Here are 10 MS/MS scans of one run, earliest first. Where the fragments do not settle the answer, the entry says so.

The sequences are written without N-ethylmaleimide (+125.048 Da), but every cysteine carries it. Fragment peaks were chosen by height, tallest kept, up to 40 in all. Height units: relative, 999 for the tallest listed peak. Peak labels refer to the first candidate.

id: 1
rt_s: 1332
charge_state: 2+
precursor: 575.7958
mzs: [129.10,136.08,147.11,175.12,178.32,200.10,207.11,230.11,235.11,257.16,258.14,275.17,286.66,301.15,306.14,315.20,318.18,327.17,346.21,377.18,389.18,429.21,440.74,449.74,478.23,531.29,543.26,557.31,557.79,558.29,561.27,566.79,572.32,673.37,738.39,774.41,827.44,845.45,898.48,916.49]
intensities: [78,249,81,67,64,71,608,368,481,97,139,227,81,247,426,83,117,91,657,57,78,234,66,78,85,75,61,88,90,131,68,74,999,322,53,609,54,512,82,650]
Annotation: y1 175.12, y6 572.32, y6++ 286.66, y7 673.37, y8 774.41, y9 845.45, y10 916.49, b2 235.11, b3 306.14, b4 377.18, b5 478.23, y9-H2O 827.44, y10-H2O 898.48, y10-H2O++ 449.74, b6-H2O 561.27, a2 207.11, p-H2O++ 566.79, int GTA 230.11, int GTAA 301.15, int PGTA 327.17, Imm-Y 136.08
Peptide: AYAATTPGTAAR
Match confidence: very high, 99%

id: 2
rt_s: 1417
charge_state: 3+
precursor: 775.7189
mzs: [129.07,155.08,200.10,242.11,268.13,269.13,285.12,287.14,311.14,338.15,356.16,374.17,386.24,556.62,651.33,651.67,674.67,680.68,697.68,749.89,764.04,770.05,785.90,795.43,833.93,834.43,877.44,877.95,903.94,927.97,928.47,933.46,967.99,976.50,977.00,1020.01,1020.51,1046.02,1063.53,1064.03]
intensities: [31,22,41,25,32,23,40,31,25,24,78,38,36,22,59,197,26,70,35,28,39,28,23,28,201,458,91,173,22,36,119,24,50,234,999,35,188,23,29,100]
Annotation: y4 386.24, y8 795.43, y16++ 749.89, y18++ 833.93, y19++ 877.44, y20++ 927.97, y21++ 976.50, y22++ 1020.01, y23++ 1063.53, b2 129.07, b3 200.10, b4 287.14, b5 374.17, y21-NH3++ 967.99, b4-H2O 269.13, b5-H2O 356.16, p-NH3+++ 770.05, y19++ isotope 877.95
Peptide: GAASSPTSPAGSTSSGARPPSQPAAK
Match confidence: high, 90%

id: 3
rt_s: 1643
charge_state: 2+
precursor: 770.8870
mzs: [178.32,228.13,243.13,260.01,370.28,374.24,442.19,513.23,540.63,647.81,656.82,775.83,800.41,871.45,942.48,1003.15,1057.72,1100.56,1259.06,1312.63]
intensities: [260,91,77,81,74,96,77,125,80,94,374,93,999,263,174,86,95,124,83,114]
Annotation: y8 800.41, y9 871.45, y10 942.48, y12 1100.56, y14 1312.63, y14++ 656.82, b2 228.13, y14-H2O++ 647.81, int PDGTA 442.19, int PDGTAA 513.23
Peptide: LNPDGTAAPPSSSPTK picked at isotope +1
Match confidence: high, 90%

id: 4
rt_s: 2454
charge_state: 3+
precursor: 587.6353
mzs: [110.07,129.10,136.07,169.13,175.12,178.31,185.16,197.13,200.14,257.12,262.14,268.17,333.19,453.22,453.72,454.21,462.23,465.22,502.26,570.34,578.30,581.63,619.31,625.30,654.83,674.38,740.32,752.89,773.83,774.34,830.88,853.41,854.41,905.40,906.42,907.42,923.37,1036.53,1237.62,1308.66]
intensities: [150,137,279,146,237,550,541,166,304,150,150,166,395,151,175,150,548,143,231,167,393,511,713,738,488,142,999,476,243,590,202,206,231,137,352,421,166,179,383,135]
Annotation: y1 175.12, y6 674.38, y11 1237.62, y11++ 619.31, y12 1308.66, y12++ 654.83, y14++ 752.89, y14+++ 502.26, b2 257.12, p-H2O+++ 581.63, int PVA 268.17, Imm-H 110.07
Peptide: QQPVAPEEAHLESGIR
Match confidence: moderate, 80%

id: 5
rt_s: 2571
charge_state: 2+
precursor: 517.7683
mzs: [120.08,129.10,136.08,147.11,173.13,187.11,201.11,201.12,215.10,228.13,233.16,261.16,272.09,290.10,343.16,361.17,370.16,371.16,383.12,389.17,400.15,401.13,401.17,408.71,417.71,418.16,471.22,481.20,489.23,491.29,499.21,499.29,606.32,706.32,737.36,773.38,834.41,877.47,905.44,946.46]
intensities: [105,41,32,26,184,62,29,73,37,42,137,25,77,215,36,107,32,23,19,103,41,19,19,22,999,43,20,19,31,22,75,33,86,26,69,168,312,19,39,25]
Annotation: y1 147.11, y4 491.29, y5 606.32, y6 737.36, y7 834.41, y7++ 417.71, b2 201.12, y1-H2O 129.10, y7-H2O++ 408.71, a2 173.13
Peptide: TVPMDTSRK
Match confidence: very high, 99%

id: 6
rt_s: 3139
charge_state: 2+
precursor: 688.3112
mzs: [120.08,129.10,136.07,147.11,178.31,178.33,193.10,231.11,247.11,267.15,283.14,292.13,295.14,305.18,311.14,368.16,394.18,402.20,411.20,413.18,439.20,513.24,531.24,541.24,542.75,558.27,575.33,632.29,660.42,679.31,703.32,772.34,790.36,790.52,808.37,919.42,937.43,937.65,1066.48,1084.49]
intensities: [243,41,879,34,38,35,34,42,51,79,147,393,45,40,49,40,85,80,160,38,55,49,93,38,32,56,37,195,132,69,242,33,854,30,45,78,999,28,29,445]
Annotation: y1 147.11, y3 305.18, y4 402.20, y5 531.24, y6 632.29, y7 703.32, y8 790.36, y9 937.43, y10 1084.49, y10++ 542.75, b3 292.13, b4 439.20, y1-H2O 129.10, y8-H2O 772.34, y9-H2O 919.42, y10-H2O 1066.48, a4 411.20, p-H2O++ 679.31, int FF-CO 267.15, int YF-CO 283.14, int FF 295.14, int YF 311.14, int GYF 368.16, Imm-F 120.08, Imm-Y 136.07
Peptide: AGYFFSATED[-18.0106]GTK
Match confidence: moderate, 80%

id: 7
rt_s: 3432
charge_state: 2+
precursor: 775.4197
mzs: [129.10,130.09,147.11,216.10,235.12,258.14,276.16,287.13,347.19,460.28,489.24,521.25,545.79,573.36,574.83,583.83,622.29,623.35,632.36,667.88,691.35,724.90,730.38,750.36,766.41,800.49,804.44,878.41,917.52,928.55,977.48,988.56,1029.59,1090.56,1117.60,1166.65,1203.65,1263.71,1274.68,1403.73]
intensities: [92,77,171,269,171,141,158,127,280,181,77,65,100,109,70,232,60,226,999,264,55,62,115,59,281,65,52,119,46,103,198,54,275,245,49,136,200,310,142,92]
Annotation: y1 147.11, y2 276.16, y3 347.19, y4 460.28, y5 573.36, y7 800.49, y8 928.55, y9 1029.59, y10 1166.65, y10++ 583.83, y11 1263.71, y11++ 632.36, y12++ 667.88, y13++ 724.90, b2 216.10, b3 287.13, b5 521.25, b6 622.29, b7 750.36, b8 878.41, b9 977.48, b9++ 489.24, b10 1090.56, b10++ 545.79, b11 1203.65, b12 1274.68, b13 1403.73, y1-H2O 129.10, y1-NH3 130.09, y2-H2O 258.14, y10-H2O++ 574.83, y11-H2O++ 623.35, p-H2O++ 766.41, int PH 235.12, int PHTQQV 691.35
Peptide: TNAPHTQQVLLAEK
Match confidence: very high, 99%

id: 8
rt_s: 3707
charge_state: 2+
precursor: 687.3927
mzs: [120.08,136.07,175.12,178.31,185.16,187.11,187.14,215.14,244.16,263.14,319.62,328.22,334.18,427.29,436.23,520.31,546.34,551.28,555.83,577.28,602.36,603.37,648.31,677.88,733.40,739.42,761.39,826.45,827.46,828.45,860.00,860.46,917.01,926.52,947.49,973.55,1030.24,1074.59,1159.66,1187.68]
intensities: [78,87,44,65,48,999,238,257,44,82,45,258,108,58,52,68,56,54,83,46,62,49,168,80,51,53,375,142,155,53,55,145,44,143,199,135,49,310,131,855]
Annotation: y2 187.11, y9 947.49, b2 215.14, b3 328.22, b4 427.29, b10 1074.59, b11 1187.68, a2 187.14, int HNAI 436.23, int PVEHNA 648.31
Peptide: TIIVPVEHNAIPA
Match confidence: moderate, 75%

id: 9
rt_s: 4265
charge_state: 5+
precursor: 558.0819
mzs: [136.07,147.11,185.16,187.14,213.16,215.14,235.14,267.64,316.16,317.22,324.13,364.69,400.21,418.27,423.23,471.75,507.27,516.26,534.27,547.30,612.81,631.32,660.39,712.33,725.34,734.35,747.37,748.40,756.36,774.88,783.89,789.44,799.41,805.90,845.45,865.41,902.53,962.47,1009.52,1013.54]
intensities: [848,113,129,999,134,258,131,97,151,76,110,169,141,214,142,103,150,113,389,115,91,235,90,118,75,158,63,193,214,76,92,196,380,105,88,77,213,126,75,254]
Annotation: y1 147.11, y3 317.22, y4 418.27, y5 547.30, y6 660.39, y9 1009.52, y14++ 756.36, y15++ 805.90, b2 215.14, b7 748.40, b8 845.45, b8++ 423.23, b9++ 471.75, b10 1013.54, b10++ 507.27, y18-H2O++ 962.47, a2 187.14, int VL-CO 185.16, int VL 213.16, int HAD 324.13, int PIHAD 534.27, int PIHADP 631.32, Imm-Y 136.07
Peptide: TLPIHADPPAYVDQSTAPEVLETGIK plus an aluminium ion in place of three protons (+23.958 Da), site not determined
Match confidence: high, 90%

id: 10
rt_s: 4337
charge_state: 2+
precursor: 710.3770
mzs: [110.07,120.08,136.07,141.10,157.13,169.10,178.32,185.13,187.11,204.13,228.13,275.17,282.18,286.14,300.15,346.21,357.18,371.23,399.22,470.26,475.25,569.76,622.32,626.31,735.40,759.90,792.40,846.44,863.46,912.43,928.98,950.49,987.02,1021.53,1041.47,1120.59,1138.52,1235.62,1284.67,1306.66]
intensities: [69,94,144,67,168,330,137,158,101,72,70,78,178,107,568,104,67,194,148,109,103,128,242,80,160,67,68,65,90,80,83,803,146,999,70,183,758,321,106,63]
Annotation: y2 204.13, y3 275.17, y4 346.21, y5 475.25, y6 622.32, y7 735.40, y8 863.46, y9 950.49, y10 1021.53, y11 1120.59, y12 1235.62, y13 1306.66, b2 185.13, b3 300.15, b4 399.22, b5 470.26, y2-NH3 187.11, y8-NH3 846.44, a2 157.13, a4 371.23, int ADV 286.14, int ADVA 357.18, Imm-F 120.08
Peptide: LADVASQLFEAAGK
Match confidence: very high, 99%

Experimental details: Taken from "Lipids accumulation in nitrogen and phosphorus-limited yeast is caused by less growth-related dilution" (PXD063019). The study covers Yarrowia lipolytica and Rhodotorula toruloides. The sample: strain: IFO0880; material: cells; method: label-free data-dependent acquisition, Orbitrap Fusion Lumos. enzyme=trypsin. Fragmentation was carried out by HCD.